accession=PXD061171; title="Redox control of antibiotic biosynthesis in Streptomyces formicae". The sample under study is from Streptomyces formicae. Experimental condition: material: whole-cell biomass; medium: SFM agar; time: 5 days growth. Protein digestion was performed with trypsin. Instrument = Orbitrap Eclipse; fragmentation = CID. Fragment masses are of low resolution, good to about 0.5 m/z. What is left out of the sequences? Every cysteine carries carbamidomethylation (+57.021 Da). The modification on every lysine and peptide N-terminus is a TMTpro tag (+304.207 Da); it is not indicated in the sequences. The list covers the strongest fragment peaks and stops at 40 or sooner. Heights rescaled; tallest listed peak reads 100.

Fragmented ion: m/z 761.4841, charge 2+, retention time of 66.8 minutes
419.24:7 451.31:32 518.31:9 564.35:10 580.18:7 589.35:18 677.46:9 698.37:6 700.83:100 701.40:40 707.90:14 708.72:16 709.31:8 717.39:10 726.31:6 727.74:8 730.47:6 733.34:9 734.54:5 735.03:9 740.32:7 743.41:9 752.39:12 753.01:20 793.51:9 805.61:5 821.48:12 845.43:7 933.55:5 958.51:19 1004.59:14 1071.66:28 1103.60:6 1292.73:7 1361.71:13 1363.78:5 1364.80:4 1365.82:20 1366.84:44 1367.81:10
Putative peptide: NVAQQLIK
Probability: 0.99
Calculated monoisotopic mass: 1520.9536 Da | Precursor error: +0.1 ppm | Bond coverage: 7 of 7 | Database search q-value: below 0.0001 | Protein: Putative protease (KY5_3968c, A0A291QBV5) | Position in protein: 396-403 | Species: Streptomyces formicae | Measured neutral mass: 1520.954 Da | Stretches of unproven order: none
Fragment ions: 419.24 [b1], 451.31 [y1], 518.31 [b2], 564.35 [y2], 589.35 [b3], 677.46 [y3], 717.39 [b4], 752.39 [precursor-18^2+], 805.61 [y4], 845.43 [b5], 933.55 [y5], 958.51 [b6], 1004.59 [y6], 1071.66 [b7], 1103.60 [y7]